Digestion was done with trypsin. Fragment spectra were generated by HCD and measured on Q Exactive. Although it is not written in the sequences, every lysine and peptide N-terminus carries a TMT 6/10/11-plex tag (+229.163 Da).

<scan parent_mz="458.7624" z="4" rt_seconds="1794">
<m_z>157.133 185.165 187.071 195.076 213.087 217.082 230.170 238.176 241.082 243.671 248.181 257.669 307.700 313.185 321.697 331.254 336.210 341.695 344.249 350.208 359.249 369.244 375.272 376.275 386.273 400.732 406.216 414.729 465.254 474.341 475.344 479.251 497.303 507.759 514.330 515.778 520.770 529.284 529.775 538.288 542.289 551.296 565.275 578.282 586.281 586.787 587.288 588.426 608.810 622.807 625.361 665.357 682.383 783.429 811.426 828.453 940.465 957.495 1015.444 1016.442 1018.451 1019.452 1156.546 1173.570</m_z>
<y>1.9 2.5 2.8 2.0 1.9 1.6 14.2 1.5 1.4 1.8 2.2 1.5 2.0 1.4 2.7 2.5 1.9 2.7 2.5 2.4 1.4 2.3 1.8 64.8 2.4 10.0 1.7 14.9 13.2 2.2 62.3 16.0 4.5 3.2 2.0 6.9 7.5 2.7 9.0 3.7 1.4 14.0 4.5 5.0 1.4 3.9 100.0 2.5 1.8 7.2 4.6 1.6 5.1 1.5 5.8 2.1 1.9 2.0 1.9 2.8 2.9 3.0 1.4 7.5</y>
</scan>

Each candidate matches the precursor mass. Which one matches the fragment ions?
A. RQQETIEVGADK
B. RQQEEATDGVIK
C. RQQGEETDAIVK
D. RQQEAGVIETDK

The answer is C, RQQGEETDAIVK. The matched b and y ions number 5 for A, 7 for B, 17 for C and 5 for D.

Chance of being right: 99%
What each peak is:
376.275: y1
475.344: y2
238.176: y2 2+
588.426: y3
386.273: b1
514.330: b2
257.669: b2 2+
321.697: b3 2+
350.208: b4 2+
828.453: b5
414.729: b5 2+
957.495: b6
479.251: b6 2+
529.775: b7 2+
1173.570: b8
587.288: b8 2+
622.807: b9 2+
359.249: y1-NH3
497.303: b2-NH3
625.361: b3-NH3
313.185: b3-NH3 2+
682.383: b4-NH3
341.695: b4-NH3 2+
811.426: b5-NH3
406.216: b5-NH3 2+
940.465: b6-NH3
520.770: b7-H2O 2+
1156.546: b8-NH3
578.282: b8-H2O 2+
187.071: internal GE
217.082: internal TD
230.170: cleaved tag